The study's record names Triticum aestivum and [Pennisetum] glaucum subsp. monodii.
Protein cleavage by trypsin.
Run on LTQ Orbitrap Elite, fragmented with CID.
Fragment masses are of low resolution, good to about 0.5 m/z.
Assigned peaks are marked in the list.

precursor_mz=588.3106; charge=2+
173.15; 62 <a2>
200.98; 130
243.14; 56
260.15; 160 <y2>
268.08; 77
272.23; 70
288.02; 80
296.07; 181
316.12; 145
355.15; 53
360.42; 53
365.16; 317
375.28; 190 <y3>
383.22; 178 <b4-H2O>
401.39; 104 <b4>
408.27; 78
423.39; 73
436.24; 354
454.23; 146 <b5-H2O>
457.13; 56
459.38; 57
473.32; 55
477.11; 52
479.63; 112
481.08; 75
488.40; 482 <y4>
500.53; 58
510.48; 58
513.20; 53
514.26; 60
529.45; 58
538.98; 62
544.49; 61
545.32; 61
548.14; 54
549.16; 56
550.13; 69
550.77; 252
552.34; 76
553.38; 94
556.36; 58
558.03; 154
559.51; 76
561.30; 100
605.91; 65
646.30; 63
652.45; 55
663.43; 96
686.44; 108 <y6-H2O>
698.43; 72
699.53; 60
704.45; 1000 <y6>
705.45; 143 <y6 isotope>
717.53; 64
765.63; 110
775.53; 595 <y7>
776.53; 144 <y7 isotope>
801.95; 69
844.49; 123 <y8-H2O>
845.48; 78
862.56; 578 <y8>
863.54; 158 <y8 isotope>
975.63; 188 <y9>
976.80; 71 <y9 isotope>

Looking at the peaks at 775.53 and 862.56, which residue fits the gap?
The difference is 87.03, which corresponds to serine (S), residue mass 87.03.

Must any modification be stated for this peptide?
Negative.

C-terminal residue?
K, that is, lysine.

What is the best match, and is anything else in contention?
EALSAESLDLK (firm, 99%)

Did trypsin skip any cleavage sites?
None were missed.

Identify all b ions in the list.
b4.

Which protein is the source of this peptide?
Annexin (LOC123103674, A0A3B6KGP7, Triticum aestivum), residues 163 to 173; the same sequence is also encoded elsewhere (other genes: 3).

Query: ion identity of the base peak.
m/z 704.45 corresponds to y6, i.e. the last 6 residues (ESLDLK), charge 1+.